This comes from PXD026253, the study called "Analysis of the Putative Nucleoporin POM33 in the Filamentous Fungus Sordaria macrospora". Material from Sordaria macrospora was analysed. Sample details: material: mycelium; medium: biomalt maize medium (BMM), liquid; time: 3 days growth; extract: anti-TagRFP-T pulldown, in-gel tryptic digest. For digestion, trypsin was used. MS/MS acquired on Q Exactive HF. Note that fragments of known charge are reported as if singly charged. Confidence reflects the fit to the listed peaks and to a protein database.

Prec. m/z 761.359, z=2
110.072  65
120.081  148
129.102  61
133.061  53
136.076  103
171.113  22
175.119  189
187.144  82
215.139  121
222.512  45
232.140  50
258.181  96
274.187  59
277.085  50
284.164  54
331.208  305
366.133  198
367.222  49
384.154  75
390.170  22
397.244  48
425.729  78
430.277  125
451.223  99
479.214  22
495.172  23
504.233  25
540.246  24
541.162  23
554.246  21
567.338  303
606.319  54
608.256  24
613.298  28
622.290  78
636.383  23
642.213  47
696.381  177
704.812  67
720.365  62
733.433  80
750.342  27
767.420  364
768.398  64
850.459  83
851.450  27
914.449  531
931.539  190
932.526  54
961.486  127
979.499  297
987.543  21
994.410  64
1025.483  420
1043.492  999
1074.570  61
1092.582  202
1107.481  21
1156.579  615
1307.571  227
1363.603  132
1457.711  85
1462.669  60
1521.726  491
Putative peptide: ITC(+47.98)LEM(+15.99)AEHVGVR
Est. probability: 0.90
Elemental formula: C61H104N18O23S2; Backbone bonds with an ion: 12 of 12; Protein match: sphingolipid C(9)-methyltransferase (SMACR_02133, A0A8S8ZW78); Species: Sordaria macrospora; Order taken from the database: none
What each peak is: y1 = 175.119, y2 = 274.187, y3 = 331.208, y4 = 430.277, y5 = 567.338, y6 = 696.381, y7 = 767.420, y8 = 914.449, y9 = 1043.492, y10 = 1156.579, y11 = 1307.571, y12^2 = 704.812, b2 = 215.139, b3 = 366.133, b4 = 479.214, b5 = 608.256, y9-64 = 979.499, y9-18 = 1025.483, y10-64 = 1092.582, a2 = 187.144, a4 = 451.223, internal EM(+15.99) = 277.085, internal LEM(+15.99) = 390.170, internal TC(+47.98)LE = 495.172, internal C(+47.98)LEM(+15.99) = 541.162, H immonium = 110.072